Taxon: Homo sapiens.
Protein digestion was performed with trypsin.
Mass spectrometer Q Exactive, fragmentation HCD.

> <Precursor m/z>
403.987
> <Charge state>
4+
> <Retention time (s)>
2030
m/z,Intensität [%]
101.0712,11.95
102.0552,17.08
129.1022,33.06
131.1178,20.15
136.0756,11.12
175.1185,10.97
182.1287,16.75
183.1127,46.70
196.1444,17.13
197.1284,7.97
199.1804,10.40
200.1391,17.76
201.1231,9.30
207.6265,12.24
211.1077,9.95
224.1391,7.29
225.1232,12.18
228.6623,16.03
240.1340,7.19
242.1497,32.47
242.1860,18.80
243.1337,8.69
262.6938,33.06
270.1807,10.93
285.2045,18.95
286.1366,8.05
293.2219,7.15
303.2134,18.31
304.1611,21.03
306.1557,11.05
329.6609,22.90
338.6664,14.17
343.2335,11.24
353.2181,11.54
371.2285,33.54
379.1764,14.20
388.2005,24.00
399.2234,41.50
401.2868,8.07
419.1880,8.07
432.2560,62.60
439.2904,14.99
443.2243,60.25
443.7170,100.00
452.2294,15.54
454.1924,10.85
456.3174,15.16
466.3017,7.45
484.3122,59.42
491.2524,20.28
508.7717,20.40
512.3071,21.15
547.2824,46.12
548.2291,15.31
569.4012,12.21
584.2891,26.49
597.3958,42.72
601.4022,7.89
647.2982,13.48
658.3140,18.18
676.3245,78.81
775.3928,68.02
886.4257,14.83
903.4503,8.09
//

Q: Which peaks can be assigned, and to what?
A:
- y(7)-NH3 2+, 443.7170
- y(5), 676.3245
- y(6), 775.3928
- y(3), 432.2560
- y(7)-H2O 2+, 443.2243
- b(4), 484.3122
- y(4), 547.2824
- b(5), 597.3958
- b(3), 371.2285
- y(1)-H2O, 129.1022
- internal LQ, 242.1497
- y(6) 2+, 388.2005
- y(5)-H2O 2+, 329.6609
- y(8) 2+, 508.7717
- y(2)-H2O, 285.2045
- b(2), 242.1860
- y(2), 303.2134
- y(5)-H2O, 658.3140
- immonium E, 102.0552
- y(7) 2+, 452.2294
- a(4), 456.3174
- y(7)-NH3, 886.4257
- y(5) 2+, 338.6664
- y(3)-H2O 2+, 207.6265
- a(5), 569.4012
- internal EI-H2O, 225.1232
- immonium Q, 101.0712
- b(3)-H2O, 353.2181
- a(3), 343.2335
- internal EI, 243.1337
- y(7), 903.4503
- b(4)-H2O, 466.3017

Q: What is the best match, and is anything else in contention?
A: {"LKEILLQVEDERK": "99%"}

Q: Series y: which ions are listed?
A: y2, y3, y4, y5, y6, y7 and y8.